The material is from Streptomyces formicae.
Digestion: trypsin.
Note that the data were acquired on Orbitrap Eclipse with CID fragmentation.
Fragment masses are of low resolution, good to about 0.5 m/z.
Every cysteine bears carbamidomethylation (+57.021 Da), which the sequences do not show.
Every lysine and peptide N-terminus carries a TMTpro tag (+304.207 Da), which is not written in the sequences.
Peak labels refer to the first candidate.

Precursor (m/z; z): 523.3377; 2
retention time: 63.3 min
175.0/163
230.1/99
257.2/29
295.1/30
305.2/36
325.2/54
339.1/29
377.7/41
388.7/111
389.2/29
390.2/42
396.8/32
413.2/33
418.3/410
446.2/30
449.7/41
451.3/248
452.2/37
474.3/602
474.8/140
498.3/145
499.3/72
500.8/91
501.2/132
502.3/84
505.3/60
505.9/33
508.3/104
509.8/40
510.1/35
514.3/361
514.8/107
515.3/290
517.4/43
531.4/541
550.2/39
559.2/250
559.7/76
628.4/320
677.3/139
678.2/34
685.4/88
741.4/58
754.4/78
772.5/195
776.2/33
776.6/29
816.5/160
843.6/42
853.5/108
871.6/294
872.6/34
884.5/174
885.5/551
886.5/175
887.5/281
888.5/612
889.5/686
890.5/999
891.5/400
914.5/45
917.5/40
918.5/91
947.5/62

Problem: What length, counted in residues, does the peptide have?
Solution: Its length is 7 residues.

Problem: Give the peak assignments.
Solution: 175.0 y1 +R, 515.3 y5, 628.4 y6 +L, 531.4 b2 +LL, 685.4 b4 +PG, 772.5 b5 +S, 871.6 b6 +V, 257.2 y2-17, 498.3 y5-17, 754.4 b5-18, 853.5 b6-18, 390.2 a1, 843.6 a6, 418.3 b1 or y4, 514.3 precursor-18^2, 872.6 b6 M+1

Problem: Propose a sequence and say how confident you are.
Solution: LLPGSVR, 99%

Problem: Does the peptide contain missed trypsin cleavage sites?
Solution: None present.

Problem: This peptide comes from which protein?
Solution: Enoyl-CoA hydratase (KY5_1755c, A0A291Q5L4), residues 53 to 59.

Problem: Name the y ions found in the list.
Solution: y1, y5 and y6.

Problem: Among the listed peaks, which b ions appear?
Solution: b2, b4, b5 and b6.